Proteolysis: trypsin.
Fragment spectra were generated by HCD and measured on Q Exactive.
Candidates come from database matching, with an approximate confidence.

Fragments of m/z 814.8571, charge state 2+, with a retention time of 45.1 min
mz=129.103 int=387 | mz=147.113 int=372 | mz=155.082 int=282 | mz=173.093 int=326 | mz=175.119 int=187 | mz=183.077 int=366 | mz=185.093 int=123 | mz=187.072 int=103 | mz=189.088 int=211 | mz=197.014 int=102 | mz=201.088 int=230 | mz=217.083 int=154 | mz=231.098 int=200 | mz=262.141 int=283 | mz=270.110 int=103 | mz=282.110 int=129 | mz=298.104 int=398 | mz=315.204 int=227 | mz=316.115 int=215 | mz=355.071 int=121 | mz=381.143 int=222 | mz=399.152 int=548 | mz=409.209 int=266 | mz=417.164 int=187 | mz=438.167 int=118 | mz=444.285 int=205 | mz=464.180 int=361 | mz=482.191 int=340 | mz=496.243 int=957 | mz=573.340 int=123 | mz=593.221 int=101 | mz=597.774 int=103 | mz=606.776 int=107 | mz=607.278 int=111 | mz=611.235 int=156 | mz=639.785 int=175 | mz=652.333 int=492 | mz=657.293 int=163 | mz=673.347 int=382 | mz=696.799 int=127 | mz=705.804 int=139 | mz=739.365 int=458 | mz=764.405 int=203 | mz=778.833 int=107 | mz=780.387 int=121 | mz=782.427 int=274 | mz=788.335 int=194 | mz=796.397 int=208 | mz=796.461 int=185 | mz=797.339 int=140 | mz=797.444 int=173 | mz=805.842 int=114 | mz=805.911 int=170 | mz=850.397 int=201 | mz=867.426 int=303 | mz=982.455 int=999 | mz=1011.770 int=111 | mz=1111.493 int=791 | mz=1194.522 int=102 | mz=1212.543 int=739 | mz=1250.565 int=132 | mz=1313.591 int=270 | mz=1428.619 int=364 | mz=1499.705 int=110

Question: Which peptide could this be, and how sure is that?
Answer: EADTTEDQSGVSFDK, probability 0.99

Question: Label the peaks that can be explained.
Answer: y1-18 at 129.103 | y1 at 147.113 | a2 at 173.093 | b2-18 at 183.077 | AD internal at 187.072 | DT-28 internal at 189.088 | b2 at 201.088 | DT internal at 217.083 | TE internal at 231.098 | y2 at 262.141 | b3-18 at 298.104 | b3 at 316.115 | b4-18 at 399.152 | y3 at 409.209 | b4 at 417.164 | y4 at 496.243 | y11-18(2+) at 597.774 | y11(2+) at 606.776 | y11(2+)+i at 607.278 | y6 at 652.333 | y12(2+) at 657.293 | y13-18(2+) at 705.804 | y7 at 739.365 | prec-18(2+) at 805.842 | y8-17 at 850.397 | y8 at 867.426 | y9 at 982.455 | y10 at 1111.493 | y11-18 at 1194.522 | y11 at 1212.543 | y12 at 1313.591 | y13 at 1428.619

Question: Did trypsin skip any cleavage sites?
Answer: There are none.

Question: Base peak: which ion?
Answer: mz=982.455; ion=y9; description=the last 9 residues (DQSGVSFDK), charge 1+